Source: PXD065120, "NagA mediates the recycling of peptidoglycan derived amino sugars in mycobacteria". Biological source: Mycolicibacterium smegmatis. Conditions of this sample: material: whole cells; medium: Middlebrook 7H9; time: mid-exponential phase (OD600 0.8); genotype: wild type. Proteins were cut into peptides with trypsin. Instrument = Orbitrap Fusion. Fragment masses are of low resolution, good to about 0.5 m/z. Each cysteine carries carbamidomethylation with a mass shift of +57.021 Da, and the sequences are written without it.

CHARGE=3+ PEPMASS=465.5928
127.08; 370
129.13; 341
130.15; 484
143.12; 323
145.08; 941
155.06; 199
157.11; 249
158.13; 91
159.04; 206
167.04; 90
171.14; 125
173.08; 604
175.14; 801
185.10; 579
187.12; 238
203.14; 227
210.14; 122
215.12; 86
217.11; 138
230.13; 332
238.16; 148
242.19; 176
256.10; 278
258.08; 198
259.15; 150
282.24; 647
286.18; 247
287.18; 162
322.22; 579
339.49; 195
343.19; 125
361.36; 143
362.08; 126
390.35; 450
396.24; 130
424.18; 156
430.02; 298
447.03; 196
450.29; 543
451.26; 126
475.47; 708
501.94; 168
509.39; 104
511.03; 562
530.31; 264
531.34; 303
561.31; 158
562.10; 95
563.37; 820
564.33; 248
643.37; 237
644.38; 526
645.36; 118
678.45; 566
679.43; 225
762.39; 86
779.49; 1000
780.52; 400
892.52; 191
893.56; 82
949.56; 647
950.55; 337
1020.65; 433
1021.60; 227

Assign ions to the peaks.
a2 145.08, b2-H2O 155.06, y1-H2O 157.11, b2 173.08, y1 175.14, b3-H2O 256.10, y4++ 282.24, y2 322.22, y6++ 390.35, y7++ 447.03, y3 450.29, y3 13C 451.26, y8++ 475.47, y9-H2O++ 501.94, y9++ 511.03, y10++ 561.31, y4 563.37, y4 13C 564.33, y5 678.45, y5 13C 679.43, y6-NH3 762.39, y6 779.49, y6 13C 780.52, y7 892.52, y7 13C 893.56, y8 949.56, y8 13C 950.55, y9 1020.65, y9 13C 1021.60

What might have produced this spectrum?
{"ATTTAGLTDLKFR": "99%"}

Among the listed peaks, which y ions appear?
y1, y2, y3, y4, y5, y6, y7, y8, y9 and y10.

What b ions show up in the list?
b2.

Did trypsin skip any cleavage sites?
Missed sites: 1, after K11.

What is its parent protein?
Beta sliding clamp (dnaN, A0QND6), residues 2 to 14.